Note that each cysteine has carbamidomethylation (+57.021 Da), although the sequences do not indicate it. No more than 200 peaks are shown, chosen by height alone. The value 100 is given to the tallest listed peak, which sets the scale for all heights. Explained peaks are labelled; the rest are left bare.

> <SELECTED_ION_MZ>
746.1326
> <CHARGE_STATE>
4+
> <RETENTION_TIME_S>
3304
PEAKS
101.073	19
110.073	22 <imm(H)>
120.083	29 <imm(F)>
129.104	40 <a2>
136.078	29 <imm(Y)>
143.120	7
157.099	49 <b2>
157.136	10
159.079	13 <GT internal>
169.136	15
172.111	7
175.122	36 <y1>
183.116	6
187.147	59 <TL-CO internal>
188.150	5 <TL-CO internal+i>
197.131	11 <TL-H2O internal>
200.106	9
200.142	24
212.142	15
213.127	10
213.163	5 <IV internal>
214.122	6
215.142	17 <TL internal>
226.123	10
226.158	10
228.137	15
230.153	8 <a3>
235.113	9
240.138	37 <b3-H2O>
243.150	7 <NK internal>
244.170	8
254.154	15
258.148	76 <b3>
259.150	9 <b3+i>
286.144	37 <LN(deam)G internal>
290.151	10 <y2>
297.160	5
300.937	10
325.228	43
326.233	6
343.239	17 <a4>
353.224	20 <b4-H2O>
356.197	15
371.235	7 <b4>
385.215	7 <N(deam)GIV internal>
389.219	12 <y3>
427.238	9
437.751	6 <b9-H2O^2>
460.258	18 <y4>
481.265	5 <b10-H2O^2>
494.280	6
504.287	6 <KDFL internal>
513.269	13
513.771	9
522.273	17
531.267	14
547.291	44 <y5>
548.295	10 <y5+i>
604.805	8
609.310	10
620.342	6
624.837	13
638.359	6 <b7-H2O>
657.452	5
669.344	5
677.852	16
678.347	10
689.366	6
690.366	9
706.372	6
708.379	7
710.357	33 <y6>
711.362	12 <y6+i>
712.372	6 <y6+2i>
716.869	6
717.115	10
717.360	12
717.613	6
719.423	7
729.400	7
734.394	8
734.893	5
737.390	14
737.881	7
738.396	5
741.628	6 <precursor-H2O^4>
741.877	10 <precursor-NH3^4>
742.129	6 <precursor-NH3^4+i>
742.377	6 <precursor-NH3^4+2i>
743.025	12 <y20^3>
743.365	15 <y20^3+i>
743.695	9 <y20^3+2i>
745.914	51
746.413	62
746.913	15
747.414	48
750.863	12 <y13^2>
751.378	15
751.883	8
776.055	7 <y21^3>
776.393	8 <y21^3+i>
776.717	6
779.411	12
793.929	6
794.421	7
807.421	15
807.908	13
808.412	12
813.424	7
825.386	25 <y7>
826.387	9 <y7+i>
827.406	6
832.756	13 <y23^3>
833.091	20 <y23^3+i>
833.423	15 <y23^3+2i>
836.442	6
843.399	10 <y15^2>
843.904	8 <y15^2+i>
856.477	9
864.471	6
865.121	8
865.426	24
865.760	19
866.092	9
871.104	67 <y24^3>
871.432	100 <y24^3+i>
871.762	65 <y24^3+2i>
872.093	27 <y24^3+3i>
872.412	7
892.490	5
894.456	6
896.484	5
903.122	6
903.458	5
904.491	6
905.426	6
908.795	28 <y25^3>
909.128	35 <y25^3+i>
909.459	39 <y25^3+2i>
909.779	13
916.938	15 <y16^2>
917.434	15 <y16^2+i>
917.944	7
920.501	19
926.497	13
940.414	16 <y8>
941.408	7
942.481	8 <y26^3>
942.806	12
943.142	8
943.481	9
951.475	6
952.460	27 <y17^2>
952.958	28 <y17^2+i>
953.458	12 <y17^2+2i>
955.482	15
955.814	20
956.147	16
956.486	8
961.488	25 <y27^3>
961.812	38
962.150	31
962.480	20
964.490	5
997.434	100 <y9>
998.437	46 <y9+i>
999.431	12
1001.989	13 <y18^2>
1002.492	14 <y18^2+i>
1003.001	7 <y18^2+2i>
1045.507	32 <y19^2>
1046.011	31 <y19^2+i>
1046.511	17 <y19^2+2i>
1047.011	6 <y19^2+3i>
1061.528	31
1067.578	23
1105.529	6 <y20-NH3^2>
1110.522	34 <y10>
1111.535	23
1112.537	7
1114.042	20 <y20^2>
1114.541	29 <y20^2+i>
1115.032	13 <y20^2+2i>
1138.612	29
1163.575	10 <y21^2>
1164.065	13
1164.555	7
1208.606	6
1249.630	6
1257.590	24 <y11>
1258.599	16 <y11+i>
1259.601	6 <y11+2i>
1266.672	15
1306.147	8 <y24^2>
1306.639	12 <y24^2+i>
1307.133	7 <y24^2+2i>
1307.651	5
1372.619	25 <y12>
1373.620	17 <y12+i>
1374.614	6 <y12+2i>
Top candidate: VGTLN(deam)GIVHSVAFANKDFLGDDYSAVDR
Match confidence: fairly high
Chemical formula: C132H201N35O44 | Error: +15.0 ppm | Intensity explained: 58% | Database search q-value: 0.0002 | Protein match: Enoyl-[acyl-carrier-protein] reductase [NADH] (fabI, A0A1D2KV25) | Protein positions: 87-114 | Observed mass: 2980.501 Da | Residues the ladder does not order: G6-I7, A14-N15

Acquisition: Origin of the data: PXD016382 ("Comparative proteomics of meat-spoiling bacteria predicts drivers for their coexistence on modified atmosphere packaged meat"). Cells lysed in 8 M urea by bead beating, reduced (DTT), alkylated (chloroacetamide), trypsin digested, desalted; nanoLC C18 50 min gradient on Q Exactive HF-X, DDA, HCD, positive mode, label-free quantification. The sample: material: bacterial cells; medium: meat simulation medium; time: exponential growth phase. Peptides were generated by digestion with trypsin. The instrument in this experiment was Q Exactive HF-X; ions were fragmented by HCD.